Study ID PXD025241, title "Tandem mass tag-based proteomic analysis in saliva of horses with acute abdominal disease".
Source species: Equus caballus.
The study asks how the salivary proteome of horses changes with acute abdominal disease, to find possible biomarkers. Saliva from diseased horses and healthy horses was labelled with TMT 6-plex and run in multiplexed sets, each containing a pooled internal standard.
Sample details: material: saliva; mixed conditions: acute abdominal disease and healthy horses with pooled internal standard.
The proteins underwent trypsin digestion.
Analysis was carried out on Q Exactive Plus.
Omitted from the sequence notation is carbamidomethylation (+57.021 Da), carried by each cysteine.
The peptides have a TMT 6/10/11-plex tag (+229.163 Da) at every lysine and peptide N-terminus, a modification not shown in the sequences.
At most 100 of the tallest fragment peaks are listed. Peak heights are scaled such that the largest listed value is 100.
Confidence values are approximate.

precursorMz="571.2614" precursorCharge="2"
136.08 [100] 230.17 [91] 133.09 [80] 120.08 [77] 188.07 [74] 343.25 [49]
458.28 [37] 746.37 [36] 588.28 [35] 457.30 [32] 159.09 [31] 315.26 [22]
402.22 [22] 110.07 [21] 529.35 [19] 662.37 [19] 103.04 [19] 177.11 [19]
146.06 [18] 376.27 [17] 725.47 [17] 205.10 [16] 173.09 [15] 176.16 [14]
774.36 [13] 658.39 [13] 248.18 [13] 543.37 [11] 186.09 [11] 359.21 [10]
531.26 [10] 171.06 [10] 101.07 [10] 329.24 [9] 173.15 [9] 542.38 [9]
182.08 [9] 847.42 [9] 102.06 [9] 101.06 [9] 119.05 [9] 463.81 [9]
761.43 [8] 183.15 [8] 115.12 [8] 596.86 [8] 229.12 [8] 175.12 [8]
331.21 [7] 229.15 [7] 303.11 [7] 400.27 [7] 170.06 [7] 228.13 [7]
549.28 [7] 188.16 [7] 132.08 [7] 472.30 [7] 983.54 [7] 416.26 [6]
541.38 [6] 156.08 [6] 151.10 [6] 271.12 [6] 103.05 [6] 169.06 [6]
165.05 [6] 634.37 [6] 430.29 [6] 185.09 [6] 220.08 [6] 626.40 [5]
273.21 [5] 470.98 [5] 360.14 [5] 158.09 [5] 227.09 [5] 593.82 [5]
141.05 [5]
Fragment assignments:
205.10,y1 +W
402.22,b2 +GD
531.26,b3 +E
588.28,b4 +G
774.36,b5 +W
746.37,a5
102.06,immonium E
136.08,immonium Y
159.09,immonium W
230.17,tag ion
First choice: GDEGWYW (about even, 55%)